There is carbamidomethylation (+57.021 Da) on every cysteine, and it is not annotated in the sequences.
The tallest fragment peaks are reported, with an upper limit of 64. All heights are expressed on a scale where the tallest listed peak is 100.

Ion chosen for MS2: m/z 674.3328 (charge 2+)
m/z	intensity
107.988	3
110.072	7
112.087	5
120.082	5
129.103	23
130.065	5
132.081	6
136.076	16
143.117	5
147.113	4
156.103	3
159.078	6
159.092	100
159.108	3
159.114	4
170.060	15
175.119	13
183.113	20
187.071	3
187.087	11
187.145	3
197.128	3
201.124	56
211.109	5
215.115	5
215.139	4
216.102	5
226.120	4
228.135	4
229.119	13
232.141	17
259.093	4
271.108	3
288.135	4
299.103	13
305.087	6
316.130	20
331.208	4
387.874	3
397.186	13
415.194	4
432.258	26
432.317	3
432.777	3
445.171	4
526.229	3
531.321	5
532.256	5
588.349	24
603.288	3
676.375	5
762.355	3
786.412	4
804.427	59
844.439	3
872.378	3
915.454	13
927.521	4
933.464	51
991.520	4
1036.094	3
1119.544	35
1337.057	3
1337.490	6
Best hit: EVWEESGVTVGR (99%)
Mods: none
Precursor error: +3.3 ppm
Explained intensity: 67%
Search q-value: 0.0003
Order not fixed by the main ion series: E1-V2, E5-S6
Assigned peaks:
y1 175.119
y2 232.141
y3 331.208
y4 432.258
y5 531.321
y6 588.349
y8 804.427
y9 933.464
y10 1119.544
b2 229.119
b3 415.194
y2-17 215.115
y8-18 786.412
y9-18 915.454
b2-18 211.109
b3-18 397.186
b4-18 526.229
a2 201.124
internal-EE 259.093
internal-WE-28 288.135
internal-WE 316.130
internal-WEE 445.171
immonium R-17 112.087
immonium W 159.092

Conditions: The sample derives from Sordaria macrospora. Conditions of this sample: genotype: wild type; medium: SWG medium. The peptides result from digestion with trypsin. The instrument was Q Exactive HF, and the fragmentation method was HCD.